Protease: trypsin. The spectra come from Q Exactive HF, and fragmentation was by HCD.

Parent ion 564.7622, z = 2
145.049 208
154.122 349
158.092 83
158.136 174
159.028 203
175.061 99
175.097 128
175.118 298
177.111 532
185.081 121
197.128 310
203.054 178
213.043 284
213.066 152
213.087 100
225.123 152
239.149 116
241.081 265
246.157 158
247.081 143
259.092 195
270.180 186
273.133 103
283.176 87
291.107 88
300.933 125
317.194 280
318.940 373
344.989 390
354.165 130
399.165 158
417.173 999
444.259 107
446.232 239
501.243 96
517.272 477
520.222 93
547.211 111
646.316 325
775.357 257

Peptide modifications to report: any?
Modified: yes (cyclisation to pyroglutamate on the N-terminus).

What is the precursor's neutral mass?
1127.510 Da; that is (m/z − 1.00728) times 2.

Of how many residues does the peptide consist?
A total of 10 residues.

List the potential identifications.
(-17.03)-QLEEEAEAAR
Match probability: 99%

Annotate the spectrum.
y1 (175.12), y2 (246.16), y3 (317.19), y4 (446.23), y5 (517.27), y6 (646.32), y7 (775.36), b2 (225.12), b3 (354.17), y1-NH3 (158.09), a2 (197.13)

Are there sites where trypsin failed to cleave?
No.

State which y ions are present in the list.
y1, y2, y3, y4, y5, y6 and y7.

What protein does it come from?
Fe2OG dioxygenase domain-containing protein (CHLRE_09g412350v5, A0A2K3DFQ9), residues 460 to 469.